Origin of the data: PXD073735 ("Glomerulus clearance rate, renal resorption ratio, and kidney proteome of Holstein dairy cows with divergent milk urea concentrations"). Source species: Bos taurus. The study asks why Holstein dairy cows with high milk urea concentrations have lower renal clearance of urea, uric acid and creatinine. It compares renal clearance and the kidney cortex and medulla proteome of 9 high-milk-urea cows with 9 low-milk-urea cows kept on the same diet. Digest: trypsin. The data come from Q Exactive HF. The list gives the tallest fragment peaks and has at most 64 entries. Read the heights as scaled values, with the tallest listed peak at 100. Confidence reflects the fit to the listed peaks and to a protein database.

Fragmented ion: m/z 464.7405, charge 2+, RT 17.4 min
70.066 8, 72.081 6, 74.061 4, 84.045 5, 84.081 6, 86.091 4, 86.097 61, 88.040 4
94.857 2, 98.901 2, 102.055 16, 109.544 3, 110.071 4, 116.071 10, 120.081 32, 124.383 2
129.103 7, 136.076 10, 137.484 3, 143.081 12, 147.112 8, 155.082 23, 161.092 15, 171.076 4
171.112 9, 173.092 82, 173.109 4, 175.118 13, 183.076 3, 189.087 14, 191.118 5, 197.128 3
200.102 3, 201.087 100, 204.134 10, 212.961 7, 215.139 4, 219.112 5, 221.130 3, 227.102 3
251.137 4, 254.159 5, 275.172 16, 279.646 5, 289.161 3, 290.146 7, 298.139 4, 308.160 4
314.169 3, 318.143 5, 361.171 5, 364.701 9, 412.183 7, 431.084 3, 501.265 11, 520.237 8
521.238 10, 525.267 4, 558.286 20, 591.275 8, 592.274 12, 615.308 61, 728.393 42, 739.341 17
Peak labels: {"y1 +K": 147.112, "y2 +G": 204.134, "y3 +A": 275.172, "y5 +PE": 501.265, "y5^2+": 251.137, "y6 +G": 558.286, "y6^2+": 279.646, "y7 +G": 615.308, "y7^2+": 308.160, "y8 +L": 728.393, "y8^2+": 364.701, "b2 +AQ(deam)": 201.087, "b3 +L": 314.169, "b6 +GGP": 525.267, "y1-H2O": 129.103, "b2-H2O": 183.076, "a2": 173.092, "int. GP": 155.082, "int. LG": 171.112, "int. PE": 227.102, "int. PEA": 298.139, "immonium P": 70.066, "immonium E-H2O": 84.045, "immonium K-NH3": 84.081, "immonium L/I": 86.097, "immonium E": 102.055}
Ranked matches:
- AQ(deam)LGGPEAGK (98%)
Modifications: deamidation on Q2; Elemental formula: C39H65N11O15; Monoisotopic mass: 927.4662 Da; Bond coverage: 8 of 9; Organism: Bos taurus; Neutral mass: 927.466 Da